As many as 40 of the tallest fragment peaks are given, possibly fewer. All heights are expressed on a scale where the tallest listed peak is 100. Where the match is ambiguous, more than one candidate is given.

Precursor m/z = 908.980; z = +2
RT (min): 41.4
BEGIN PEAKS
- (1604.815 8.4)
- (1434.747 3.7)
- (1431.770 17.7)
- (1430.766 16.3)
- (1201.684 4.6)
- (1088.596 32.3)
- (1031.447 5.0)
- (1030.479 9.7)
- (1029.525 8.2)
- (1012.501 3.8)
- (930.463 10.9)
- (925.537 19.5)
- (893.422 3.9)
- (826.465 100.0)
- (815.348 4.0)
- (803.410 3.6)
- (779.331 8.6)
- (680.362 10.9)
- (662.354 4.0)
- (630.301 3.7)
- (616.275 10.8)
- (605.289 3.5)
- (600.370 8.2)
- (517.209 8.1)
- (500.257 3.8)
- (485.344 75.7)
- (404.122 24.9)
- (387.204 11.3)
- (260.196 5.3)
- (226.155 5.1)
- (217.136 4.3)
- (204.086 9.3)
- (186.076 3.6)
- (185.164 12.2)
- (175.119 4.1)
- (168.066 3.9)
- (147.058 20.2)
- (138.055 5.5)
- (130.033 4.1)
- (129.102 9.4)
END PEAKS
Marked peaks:
y2 260.20
y4 485.34
y5 600.37
y7 826.47
y8 925.54
y9 1088.60
y10 1201.68
y13 1430.77
y14 1604.82
b3 387.20
b6 616.28
y1-H2O 129.10
a2 185.16
internal-PK 226.16
internal-C[Propionamide]GGD 404.12
internal-PEDPKL 680.36
y13 isotope 1431.77
Potential peptides:
1. VLC[Propionamide]GGDIYVPEDPKLK (99%)
Modifications: propionamide on C3; Chemical formula: C82H133N19O25S; Monoisotopic mass: 1815.9441 Da; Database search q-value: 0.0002; Protein: 4-trimethylaminobutyraldehyde dehydrogenase (ALDH9A1, P49189); Taxon: Homo sapiens; Residues whose order the peaks leave open: V1-L2, G4-D6, P10-E11, P13-K14, L15-K16

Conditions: The sample originates from Homo sapiens. Pathological Tau was isolated from post-mortem brain tissue of people with different tauopathies to find disease-specific molecular features. This subset compares progressive supranuclear palsy, corticobasal degeneration and Pick's disease in one brain region (Brodmann area 39). Recorded for this sample: material: brain tissue, Brodmann area 39; extract: sarkosyl-insoluble fraction; clinical group: progressive supranuclear palsy. Proteolysis was carried out with trypsin. The instrument in this experiment was Q Exactive HF; ions were fragmented by HCD.